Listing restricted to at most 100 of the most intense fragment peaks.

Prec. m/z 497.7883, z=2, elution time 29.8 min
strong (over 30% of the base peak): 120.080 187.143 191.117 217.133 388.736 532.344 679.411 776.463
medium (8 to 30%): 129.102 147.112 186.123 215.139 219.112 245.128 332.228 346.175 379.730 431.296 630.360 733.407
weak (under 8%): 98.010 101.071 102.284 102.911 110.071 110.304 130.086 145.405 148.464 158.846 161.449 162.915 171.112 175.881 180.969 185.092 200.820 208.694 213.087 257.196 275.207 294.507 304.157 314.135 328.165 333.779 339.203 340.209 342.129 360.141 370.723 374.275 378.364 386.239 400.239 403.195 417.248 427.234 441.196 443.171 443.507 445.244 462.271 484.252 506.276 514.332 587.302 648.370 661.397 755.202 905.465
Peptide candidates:
- AFPFTVGKK (99%)
PTMs: none; Mass error: -2.7 ppm; Share of listed intensity explained: 77%; Protein: peptidylprolyl isomerase (Fjoh_2367, A5FHB9); Position in protein: 306-314; Taxon: Flavobacterium johnsoniae; Precursor neutral mass: 993.562 Da; Stretches of unproven order: none
Explained peaks: y1 +K = 147.112, y2 +K = 275.207, y3 +G = 332.228, y4 +V = 431.296, y5 +T = 532.344, y6 +F = 679.411, y6++ = 340.209, y7 +P = 776.463, y7++ = 388.736, y8++ +F = 462.271, b2 +AF = 219.112, y1-H2O = 129.102, y1-NH3 = 130.086, y2-H2O = 257.196, y5-H2O = 514.332, y6-H2O = 661.397, y7-H2O++ = 379.730, a2 = 191.117, int. GK = 186.123, int. FP-CO = 217.133, int. FP = 245.128, int. PFT-H2O = 328.165, int. PFT = 346.175, int. TVGK = 386.239, int. PFTV = 445.244, int. PFTVGK = 630.360, Imm-F = 120.080

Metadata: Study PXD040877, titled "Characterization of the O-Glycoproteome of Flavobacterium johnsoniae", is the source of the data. The material is from Flavobacterium johnsoniae UW101. Sample details: strain: UW101; extract: SDS-PAGE gel bands, trypsin digest. Proteolysis was carried out with trypsin. Source instrument: Orbitrap Fusion Lumos.